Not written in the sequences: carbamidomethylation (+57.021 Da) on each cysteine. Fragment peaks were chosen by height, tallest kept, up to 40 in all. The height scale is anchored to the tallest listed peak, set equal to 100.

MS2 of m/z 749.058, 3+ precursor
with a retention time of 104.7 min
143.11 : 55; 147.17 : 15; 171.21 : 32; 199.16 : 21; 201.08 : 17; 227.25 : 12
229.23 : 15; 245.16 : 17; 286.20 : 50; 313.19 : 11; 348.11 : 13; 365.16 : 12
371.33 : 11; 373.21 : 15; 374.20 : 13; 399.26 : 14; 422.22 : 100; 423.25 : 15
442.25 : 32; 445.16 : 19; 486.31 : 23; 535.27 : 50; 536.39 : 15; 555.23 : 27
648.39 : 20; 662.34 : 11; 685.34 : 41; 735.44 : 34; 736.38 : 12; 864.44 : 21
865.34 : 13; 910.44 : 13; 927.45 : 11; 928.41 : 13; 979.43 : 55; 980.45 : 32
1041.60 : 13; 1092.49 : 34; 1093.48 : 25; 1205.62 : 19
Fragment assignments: y1 147.17, y2 365.16, y3 422.22, y4 535.27, y5 648.39, y6 735.44, y7 864.44, y8 979.43, y9 1092.49, y10 1205.62, b2 171.21, b3 286.20, b4 399.26, b5 486.31, b9 927.45, y2-NH3 348.11, b9-NH3 910.44, a2 143.11, y3+i 423.25, y4+i 536.39, y6+i 736.38, y7+i 865.34, y8+i 980.45, y9+i 1093.48
ID: GLDLSPTNELLIDESLIGW[+31.9898]K
Confidence: 90%
Elemental formula: C100H161N23O35; Calculated mass: 2244.1525 Da; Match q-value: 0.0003; Order not shown by the fragments: G1-L2, P6-E9

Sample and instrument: Sample details: organism: Salmonella enterica serovar Typhimurium; material: cells; medium: M9CA medium with glucose. Peptides were generated by digestion with trypsin. Instrument = Orbitrap Fusion Lumos. Low-resolution MS/MS; allow 0.5 m/z on fragment masses.